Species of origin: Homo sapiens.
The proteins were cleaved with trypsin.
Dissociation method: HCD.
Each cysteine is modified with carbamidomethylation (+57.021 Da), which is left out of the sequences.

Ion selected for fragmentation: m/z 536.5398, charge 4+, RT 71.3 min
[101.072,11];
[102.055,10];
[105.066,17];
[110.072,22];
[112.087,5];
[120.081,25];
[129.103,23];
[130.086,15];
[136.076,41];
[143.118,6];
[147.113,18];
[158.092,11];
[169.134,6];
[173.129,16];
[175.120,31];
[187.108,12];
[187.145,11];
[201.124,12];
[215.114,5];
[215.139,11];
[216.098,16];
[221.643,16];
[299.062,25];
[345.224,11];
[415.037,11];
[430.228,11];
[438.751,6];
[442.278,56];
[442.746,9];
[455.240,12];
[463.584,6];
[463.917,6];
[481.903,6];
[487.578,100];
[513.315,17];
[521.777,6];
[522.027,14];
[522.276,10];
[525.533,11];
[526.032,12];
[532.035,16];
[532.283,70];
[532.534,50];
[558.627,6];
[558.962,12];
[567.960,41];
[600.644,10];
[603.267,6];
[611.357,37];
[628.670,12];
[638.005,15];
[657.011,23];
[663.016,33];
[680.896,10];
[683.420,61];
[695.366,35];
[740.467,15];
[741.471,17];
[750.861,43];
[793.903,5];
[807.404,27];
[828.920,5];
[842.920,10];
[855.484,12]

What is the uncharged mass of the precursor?
2142.130 Da, calculated as (m/z − 1.00728) × 4.

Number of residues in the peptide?
It has 19 residues.

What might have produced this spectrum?
* RGQTCYRPLRGDGLAPLGR (confident)

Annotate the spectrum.
b12^3: 487.578
precursor-NH3^4: 532.283
y7: 683.420
y4: 442.278
precursor-NH3^4 13C: 532.534
b13-NH3^2: 750.861
b15^3: 567.960
Imm-Y: 136.076
y12^2: 611.357
y18^3: 663.016
y1: 175.120
b14-NH3^2: 807.404
b18^3: 657.011
y5: 513.315
precursor-H2O^4: 532.035
y4^2: 221.643
b17^3: 638.005
y1-NH3: 158.092
b10^3: 430.228
y3: 345.224
Imm-Q: 101.072
y13-NH3^2: 680.896
b15-NH3^2: 842.920
b5: 603.267
Imm-R-NH3: 112.087
y2-NH3: 215.114

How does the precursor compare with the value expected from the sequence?
m/z calculated: 536.5380. Resulting error: +3.4 ppm.

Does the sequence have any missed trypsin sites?
2 missed, following R1 and R10.

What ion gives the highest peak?
Ion b12^3 is the peak at m/z 487.578: the first 12 residues (RGQTCYRPLRGD), charge 3+.

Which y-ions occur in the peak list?
y1, y3, y4, y5, y7, y12 and y18.